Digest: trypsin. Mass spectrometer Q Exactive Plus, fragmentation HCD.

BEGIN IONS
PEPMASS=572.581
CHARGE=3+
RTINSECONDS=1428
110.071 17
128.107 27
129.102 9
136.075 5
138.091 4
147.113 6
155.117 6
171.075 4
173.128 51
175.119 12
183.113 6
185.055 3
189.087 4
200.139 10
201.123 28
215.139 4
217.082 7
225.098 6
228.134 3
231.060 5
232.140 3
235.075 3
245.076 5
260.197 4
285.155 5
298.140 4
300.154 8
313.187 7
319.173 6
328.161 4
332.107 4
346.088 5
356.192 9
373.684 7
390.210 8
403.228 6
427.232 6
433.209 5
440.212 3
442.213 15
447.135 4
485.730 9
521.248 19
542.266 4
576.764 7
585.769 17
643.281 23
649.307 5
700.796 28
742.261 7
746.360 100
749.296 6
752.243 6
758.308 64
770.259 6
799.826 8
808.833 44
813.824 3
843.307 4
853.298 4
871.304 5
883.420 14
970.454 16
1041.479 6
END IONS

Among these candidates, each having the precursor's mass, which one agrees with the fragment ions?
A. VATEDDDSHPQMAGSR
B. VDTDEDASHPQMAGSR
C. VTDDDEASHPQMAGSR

Result: C, VTDDDEASHPQMAGSR. How many b and y ions match? 12 for A, 15 for B and 18 for C.

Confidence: near certain
Peak identities: 110.071 H immonium | 173.128 a2 | 175.119 y1 | 183.113 b2-H2O | 189.087 int(TD-CO) | 201.123 b2 | 217.082 int(TD) | 225.098 int(SH) | 231.060 int(DD) | 245.076 int(DE) | 298.140 b3-H2O | 319.173 y3 | 332.107 int(TDD) | 346.088 int(DDD) | 373.684 y7(2+) | 390.210 y4 | 433.209 y8-H2O(2+) | 442.213 y8(2+) | 447.135 int(TDDD) | 485.730 y9(2+) | 521.248 y5 | 576.764 y11-H2O(2+) | 585.769 y11(2+) | 643.281 y12(2+) | 649.307 y6 | 700.796 y13(2+) | 746.360 y7 | 758.308 y14(2+) | 799.826 y15-H2O(2+) | 808.833 y15(2+) | 883.420 y8 | 970.454 y9 | 1041.479 y10